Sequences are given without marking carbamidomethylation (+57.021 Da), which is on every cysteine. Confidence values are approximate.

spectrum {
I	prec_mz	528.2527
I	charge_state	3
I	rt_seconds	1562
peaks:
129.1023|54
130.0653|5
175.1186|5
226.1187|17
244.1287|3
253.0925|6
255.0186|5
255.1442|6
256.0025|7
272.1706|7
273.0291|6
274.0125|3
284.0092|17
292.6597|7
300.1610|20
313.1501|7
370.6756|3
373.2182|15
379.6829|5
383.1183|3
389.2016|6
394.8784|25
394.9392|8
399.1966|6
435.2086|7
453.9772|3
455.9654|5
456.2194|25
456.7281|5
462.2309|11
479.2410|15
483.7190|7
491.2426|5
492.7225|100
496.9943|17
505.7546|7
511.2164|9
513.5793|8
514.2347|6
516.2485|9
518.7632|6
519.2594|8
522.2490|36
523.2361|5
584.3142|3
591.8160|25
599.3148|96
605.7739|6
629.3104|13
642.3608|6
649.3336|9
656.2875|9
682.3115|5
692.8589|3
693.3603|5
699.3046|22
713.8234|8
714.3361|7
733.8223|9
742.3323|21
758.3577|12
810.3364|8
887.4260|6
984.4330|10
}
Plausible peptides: {"[-17.0265]-QSSDKPSRDPETPR": "99%"}
Chemical formula: C64H103N21O26; Protein match: Cell division cycle-associated protein 3 (CDCA3, Q99618); Location: 166-179; Observed mass: 1581.736 Da
Peak labels:
175.12: y1
244.13: int(DK)
255.14: y2-NH3
272.17: y2
300.16: y5(2+)
373.22: y3
383.12: b4-H2O
435.21: b8(2+)
456.22: int(PSRD)
462.23: y12(3+)
479.24: y8(2+)
483.72: b9-H2O(2+)
491.24: y13(3+)
492.72: b9(2+)
511.22: b5-H2O
518.76: y9-H2O(2+)
519.26: y9-NH3(2+)
522.25: parent-H2O(3+)
591.82: y10(2+)
599.31: y5
605.77: b11(2+)
649.33: y11(2+)
656.29: b12(2+)
682.31: int(PSRDPE)
714.34: y6
984.43: b9

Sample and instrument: Material from Homo sapiens was analysed. MS2 fragmentation method: HCD.